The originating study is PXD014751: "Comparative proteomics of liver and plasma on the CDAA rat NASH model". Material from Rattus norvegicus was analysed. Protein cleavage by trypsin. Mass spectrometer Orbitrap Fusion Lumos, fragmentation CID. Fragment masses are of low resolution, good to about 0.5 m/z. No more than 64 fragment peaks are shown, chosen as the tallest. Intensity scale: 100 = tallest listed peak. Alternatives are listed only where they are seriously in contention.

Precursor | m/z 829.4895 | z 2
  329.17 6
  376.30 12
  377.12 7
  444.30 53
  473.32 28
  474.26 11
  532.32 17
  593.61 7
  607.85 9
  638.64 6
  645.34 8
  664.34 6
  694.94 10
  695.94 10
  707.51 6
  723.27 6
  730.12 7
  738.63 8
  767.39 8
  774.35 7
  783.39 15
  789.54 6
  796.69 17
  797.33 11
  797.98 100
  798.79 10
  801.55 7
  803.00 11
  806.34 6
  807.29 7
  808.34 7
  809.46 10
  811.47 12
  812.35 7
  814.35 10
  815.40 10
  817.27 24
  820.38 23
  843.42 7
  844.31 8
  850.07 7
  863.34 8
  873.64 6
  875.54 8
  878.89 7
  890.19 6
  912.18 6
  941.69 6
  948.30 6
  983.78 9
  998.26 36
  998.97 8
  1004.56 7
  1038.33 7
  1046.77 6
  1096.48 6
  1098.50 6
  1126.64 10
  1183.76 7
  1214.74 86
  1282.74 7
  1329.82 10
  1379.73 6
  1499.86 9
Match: [+229.1629]-VDPLETEIGVK[+229.1629], secure
Mods: a TMT 6/10/11-plex tag on the N-terminus and a TMT 6/10/11-plex tag on K11; Calculated mass: 1656.9704 Da; Error: -3.6 ppm; Cleavages seen: 8 of 10; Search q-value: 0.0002; Protein match: Ubiquitin-protein ligase E3A (Ube3a, A0ABK0L068); Protein positions: 418-428; Organism: Rattus norvegicus; Neutral mass: 1656.964 Da; Residues whose order the peaks leave open: P3-L4, T6-E7
Interpreted peaks:
376.30: y1
532.32: y3
645.34: y4
875.54: y6
1004.56: y7
1214.74: y9
607.85: y9++
1329.82: y10
329.17: b1
444.30: b2
783.39: b5
1126.64: b8
1183.76: b9
1282.74: b10
820.38: precursor-H2O++